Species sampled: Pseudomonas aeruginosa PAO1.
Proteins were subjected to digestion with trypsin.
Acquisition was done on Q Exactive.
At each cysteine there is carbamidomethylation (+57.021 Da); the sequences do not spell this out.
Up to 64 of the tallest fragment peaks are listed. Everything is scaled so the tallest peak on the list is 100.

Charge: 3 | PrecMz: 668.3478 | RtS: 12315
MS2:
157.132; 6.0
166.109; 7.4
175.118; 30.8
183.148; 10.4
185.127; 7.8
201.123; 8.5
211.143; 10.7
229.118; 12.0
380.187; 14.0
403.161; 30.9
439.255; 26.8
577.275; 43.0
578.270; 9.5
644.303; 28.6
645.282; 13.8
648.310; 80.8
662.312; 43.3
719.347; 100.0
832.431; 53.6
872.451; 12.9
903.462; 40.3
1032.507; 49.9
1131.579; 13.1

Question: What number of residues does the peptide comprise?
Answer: Length: 18 residues.

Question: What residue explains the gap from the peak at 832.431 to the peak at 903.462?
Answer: A residue mass of 71.037, that of alanine (A), matches the observed gap of 71.031.

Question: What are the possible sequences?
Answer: QGYALEPLVEALAACIER
Est. probability: 0.99

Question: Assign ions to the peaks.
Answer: {"y6": 719.347, "y5": 648.310, "y7": 832.431, "y9": 1032.507, "b6": 662.312, "y4": 577.275, "y8": 903.462, "b4-17": 403.161, "y1": 175.118, "b6-18": 644.303, "int. EPLV": 439.255, "b6-17": 645.282, "y10": 1131.579, "b8": 872.451, "int. VE": 229.118, "int. PL": 211.143, "int. PL-28": 183.148, "int. VE-28": 201.123, "int. AL": 185.127, "int. AL-28": 157.132}

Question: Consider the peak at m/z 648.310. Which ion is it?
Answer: m/z 648.310 corresponds to y5, i.e. the last 5 residues (ACIER), charge 1+.